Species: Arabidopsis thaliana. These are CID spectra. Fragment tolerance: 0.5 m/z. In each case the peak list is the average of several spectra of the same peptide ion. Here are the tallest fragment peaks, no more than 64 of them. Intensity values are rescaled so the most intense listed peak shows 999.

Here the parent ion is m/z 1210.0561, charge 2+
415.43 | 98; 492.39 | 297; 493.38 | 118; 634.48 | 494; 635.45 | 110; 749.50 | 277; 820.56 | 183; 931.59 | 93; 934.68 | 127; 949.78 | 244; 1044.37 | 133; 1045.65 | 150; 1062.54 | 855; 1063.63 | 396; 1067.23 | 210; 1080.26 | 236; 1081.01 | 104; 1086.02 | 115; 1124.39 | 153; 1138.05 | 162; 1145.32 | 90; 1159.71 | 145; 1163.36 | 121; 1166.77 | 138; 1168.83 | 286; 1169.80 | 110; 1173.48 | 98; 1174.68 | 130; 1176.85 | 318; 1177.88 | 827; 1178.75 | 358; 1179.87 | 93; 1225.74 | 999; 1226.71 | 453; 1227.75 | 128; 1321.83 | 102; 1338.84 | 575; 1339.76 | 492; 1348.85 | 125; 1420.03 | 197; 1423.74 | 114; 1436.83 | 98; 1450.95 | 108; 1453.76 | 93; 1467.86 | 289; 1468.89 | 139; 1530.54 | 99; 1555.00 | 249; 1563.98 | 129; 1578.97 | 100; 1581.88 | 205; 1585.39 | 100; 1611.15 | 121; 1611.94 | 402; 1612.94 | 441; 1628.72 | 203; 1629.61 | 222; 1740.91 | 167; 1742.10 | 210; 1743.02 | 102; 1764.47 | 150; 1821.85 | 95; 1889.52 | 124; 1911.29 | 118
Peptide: Q[Deamidated]DISSFEGSEIYNQADAAGFIR 75%; else QDISSFEGSEIYNQ[Deamidated]ADAAGFIR 20%
Positional isomers that this scan does not fully resolve.
Source protein: Argininosuccinate synthase, chloroplastic (At4g24830, Q9SZX3) | Protein positions: 457-478
Peak identities, taking the likeliest candidate: 492.39 y_4 | 634.48 y_6 | 749.50 y_7 | 820.56 y_8 | 1062.54 y_10 | 1225.74 y_11 | 1338.84 y_12 | 1467.86 y_13 | 1555.00 y_14 | 1611.94 y_15 | 1740.91 y_16 | 931.59 y_9-NH3 | 1045.65 y_10-NH3 | 1321.83 y_12-NH3 | 1453.76 b_13-H2O | 1581.88 b_14-H2O | 493.38 y_4 13C | 635.45 y_6 13C | 1063.63 y_10 13C | 1226.71 y_11 13C | 1339.76 y_12 13C | 1468.89 y_13 13C | 1612.94 y_15 13C | 1742.10 y_16 13C